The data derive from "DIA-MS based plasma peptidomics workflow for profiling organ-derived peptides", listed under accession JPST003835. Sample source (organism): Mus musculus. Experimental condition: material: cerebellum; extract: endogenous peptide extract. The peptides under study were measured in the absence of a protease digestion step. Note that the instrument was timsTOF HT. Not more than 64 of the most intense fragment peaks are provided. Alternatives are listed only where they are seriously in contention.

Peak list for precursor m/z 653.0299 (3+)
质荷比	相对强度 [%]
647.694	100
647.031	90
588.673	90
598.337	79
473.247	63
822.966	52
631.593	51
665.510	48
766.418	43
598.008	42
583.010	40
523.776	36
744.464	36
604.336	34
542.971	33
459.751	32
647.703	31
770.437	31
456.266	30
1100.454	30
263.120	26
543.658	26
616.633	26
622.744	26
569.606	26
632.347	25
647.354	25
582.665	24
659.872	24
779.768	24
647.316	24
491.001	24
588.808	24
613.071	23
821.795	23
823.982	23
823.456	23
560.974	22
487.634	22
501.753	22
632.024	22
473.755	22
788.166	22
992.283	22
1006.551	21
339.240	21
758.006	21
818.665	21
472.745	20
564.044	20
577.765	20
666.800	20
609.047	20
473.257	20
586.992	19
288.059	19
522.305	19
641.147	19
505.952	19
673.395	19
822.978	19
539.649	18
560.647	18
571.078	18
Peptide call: TSFTRKSHTFLPKLFF
Estimated probability: 90%
Molecular formula: C95H141N23O22
Precursor mass error: +2.9 ppm
Backbone bonds with an ion: 4 of 15
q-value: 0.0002
Source protein: 2',3'-cyclic-nucleotide 3'-phosphodiesterase (Cnp, P16330)
Location: 3-18
Observed mass: 1956.068 Da
Order not shown by the fragments: T1-H8, F10-K13
Assignments:
647.03 → p-H2O+++
473.25 → b(8)++
822.97 → b(14)++
766.42 → b(13)++
523.78 → b(9)++
456.27 → y(7)++
647.35 → p-NH3+++